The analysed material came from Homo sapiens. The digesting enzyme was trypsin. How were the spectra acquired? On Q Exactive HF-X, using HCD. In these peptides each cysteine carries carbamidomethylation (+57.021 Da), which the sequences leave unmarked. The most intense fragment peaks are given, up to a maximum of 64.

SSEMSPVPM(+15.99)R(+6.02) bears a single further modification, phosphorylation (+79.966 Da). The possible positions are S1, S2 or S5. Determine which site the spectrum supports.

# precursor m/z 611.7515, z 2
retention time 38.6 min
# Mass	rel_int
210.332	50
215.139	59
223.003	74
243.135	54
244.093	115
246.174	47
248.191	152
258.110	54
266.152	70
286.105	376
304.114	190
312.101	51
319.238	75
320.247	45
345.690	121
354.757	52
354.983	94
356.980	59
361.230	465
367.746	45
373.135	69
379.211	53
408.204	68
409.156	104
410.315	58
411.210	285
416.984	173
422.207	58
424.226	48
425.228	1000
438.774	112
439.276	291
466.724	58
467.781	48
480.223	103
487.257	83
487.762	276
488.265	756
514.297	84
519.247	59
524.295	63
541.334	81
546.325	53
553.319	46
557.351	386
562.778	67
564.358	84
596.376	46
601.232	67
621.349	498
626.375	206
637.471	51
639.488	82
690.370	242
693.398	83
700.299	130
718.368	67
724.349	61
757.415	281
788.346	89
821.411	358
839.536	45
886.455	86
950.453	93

Site: S5. Peptide: SSEMS(+79.97)PVPM(+15.99)R(+6.02). The observation of b3 at 304.114 and y6 at 788.346 is consistent with S5 and inconsistent with S2. The evidence from b3 at 304.114 and y6 at 788.346 fits S5 and not S1.

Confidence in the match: 99%
Peak identities: 425.228 [y3 +PM(+15.99)R(+6.02)]; 524.295 [y4 +V]; 621.349 [y5 +P]; 788.346 [y6 +S(+79.97)]; 304.114 [b3 +SSE]; 361.230 [y3-CH4SO]; 408.204 [y3-NH3]; 557.351 [y5-CH4SO]; 690.370 [y6-H3PO4]; 724.349 [y6-CH4SO]; 345.690 [y6-H3PO4++]; 821.411 [y7-H3PO4]; 411.210 [y7-H3PO4++]; 950.453 [y8-H3PO4]; 519.247 [y9-H3PO4++]; 286.105 [b3-H2O]; 601.232 [b6-H3PO4]; 700.299 [b7-H3PO4]